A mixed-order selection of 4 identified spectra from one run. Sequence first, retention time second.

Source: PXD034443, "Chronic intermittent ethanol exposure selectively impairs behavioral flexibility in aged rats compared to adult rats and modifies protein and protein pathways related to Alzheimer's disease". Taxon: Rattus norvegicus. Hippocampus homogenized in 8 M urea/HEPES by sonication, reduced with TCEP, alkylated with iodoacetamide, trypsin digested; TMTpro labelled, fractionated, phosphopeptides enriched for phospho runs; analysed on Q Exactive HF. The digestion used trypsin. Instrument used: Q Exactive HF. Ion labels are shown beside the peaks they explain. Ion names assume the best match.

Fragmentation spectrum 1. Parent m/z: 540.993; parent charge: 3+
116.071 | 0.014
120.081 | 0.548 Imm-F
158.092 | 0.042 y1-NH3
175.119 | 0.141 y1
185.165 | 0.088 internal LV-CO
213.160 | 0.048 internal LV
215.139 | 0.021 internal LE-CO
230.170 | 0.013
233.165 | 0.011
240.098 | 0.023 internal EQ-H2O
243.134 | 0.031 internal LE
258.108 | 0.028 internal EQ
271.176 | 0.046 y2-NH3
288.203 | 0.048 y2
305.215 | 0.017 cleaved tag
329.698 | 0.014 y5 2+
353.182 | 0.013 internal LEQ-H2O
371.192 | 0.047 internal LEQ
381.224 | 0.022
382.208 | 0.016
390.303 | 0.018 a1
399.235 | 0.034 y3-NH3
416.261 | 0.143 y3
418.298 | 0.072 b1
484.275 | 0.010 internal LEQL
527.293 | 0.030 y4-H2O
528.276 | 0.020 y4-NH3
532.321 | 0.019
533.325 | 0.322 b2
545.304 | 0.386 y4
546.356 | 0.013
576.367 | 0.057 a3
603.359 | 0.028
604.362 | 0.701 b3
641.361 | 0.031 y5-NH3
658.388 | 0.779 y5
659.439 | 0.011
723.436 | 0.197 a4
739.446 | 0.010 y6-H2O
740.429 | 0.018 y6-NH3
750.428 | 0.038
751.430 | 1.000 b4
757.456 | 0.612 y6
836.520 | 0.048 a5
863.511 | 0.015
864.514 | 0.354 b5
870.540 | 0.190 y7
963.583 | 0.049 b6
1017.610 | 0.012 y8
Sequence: [TMTpro]-LDAFLVLEQLR
Probability correct: 99%
Retention time: 101.6 min

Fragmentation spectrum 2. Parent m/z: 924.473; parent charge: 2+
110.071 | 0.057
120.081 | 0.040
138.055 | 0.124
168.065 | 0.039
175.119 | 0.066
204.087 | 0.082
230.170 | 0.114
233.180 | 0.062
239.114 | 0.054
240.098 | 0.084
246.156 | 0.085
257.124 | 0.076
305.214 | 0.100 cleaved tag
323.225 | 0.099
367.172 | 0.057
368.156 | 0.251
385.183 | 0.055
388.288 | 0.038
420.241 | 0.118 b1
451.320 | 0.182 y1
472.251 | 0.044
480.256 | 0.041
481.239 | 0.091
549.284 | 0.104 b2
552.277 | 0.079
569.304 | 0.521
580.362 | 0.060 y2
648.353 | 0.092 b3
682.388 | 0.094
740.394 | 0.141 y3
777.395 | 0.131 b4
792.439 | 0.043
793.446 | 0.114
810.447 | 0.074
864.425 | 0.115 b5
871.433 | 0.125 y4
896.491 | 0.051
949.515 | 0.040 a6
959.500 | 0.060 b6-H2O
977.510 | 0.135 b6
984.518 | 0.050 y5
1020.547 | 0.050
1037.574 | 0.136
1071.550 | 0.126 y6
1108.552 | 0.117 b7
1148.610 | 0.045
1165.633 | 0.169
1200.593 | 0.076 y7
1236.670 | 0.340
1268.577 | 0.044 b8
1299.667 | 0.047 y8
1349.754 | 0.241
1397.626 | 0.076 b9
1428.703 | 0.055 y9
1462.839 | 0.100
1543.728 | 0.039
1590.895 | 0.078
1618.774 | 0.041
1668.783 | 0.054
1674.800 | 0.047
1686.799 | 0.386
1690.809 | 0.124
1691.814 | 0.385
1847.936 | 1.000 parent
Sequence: [TMTpro]-DEVESLMC[Carbamidomethyl]EK[TMTpro]
Probability correct: 99%
Retention time: 66.7 min

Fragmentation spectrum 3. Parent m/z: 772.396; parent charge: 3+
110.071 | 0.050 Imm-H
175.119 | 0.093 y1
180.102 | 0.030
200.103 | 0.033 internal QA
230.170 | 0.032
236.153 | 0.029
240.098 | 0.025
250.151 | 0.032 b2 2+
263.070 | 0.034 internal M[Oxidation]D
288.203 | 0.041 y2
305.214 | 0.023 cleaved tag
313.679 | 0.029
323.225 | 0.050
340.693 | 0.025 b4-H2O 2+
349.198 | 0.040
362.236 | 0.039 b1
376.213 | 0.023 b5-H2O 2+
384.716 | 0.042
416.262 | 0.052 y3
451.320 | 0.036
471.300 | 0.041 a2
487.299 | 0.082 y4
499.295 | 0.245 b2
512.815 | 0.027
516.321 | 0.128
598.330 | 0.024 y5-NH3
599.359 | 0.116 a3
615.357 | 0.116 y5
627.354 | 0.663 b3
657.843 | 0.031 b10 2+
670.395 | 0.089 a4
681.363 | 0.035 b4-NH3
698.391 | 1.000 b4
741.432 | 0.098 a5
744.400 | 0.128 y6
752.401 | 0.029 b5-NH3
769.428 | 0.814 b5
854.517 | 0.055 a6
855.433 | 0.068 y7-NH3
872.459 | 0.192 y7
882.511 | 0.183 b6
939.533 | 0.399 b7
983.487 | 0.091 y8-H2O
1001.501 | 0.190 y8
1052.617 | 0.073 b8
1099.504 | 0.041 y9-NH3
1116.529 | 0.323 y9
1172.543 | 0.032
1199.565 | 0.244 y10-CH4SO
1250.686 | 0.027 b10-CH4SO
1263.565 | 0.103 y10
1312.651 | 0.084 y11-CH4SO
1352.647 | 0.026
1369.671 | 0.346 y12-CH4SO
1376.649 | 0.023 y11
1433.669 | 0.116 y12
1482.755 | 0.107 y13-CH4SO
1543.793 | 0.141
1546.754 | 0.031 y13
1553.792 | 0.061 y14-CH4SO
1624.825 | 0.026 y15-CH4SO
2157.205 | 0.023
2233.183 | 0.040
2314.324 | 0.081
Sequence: [TMTpro]-GHQAALGLM[Oxidation]DEQEQAQLR
Probability correct: 99%
Retention time: 40.6 min

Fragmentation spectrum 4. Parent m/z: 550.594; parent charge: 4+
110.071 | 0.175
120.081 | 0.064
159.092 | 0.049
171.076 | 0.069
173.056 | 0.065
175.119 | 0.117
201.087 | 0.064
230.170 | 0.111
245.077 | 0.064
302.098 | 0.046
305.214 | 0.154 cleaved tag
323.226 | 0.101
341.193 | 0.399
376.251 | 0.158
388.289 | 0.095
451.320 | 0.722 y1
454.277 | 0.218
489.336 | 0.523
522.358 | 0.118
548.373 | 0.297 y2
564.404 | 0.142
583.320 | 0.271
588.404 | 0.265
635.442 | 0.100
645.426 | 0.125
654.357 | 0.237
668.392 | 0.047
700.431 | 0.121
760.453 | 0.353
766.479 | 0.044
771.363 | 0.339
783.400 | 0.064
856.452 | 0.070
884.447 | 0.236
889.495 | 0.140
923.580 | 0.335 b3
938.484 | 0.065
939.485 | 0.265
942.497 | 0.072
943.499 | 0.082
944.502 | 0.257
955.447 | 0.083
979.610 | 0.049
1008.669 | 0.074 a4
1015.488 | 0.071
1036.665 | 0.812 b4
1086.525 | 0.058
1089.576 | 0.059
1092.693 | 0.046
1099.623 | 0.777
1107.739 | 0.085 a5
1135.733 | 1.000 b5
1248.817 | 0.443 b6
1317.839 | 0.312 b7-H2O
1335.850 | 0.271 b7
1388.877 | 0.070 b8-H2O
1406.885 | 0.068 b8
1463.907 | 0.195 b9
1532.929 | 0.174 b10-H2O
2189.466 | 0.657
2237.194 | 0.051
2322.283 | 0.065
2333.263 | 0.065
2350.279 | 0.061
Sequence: [TMTpro]-GK[TMTpro]EIVLSAGSTPK[TMTpro]
Probability correct: 99%
Retention time: 54.2 min